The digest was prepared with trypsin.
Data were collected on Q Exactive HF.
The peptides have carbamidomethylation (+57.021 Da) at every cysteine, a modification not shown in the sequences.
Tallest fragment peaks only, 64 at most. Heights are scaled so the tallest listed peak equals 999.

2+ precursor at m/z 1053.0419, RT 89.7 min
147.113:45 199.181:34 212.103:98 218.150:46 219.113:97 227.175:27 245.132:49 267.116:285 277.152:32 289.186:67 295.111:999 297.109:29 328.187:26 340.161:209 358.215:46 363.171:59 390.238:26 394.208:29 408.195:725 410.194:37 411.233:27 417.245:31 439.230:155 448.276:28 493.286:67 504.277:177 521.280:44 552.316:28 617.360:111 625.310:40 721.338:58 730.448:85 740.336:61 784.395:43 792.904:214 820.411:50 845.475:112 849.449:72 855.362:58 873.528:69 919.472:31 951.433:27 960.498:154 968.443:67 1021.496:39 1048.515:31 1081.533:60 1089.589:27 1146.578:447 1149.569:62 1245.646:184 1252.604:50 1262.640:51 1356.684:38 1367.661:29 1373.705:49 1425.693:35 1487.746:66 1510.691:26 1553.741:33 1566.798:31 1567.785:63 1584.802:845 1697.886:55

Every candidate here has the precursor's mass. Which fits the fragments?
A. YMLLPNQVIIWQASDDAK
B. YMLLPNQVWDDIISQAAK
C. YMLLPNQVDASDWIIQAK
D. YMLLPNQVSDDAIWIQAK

B, sequence YMLLPNQVWDDIISQAAK.

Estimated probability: 99%
Assigned peaks: 295.111 = b2+, 1584.802 = y14+, 408.195 = b3+, 1146.578 = y10+, 267.116 = a2+, 792.904 = y14++, 340.161 = int. PNQ, 1245.646 = y11+, 504.277 = y5+, 439.230 = int. PNQV, 960.498 = y9+, 845.475 = y8+, 617.360 = y6+, 212.103 = int. PN, 730.448 = y7+, 849.449 = y15++, 289.186 = y3+, 493.286 = a4+, 1487.746 = y13+, 1567.785 = y14-NH3+, 740.336 = int. PNQVWD, 1697.886 = y15+, 245.132 = int. ML, 1373.705 = y12+, 358.215 = int. MLL, 218.150 = y2+, 147.113 = y1+, 521.280 = b4+, 784.395 = y14-NH3++, 625.310 = int. PNQVW, 1356.684 = y12-NH3+, 199.181 = int. LL-CO, 417.245 = y4+, 1566.798 = y14-H2O+, 227.175 = int. LL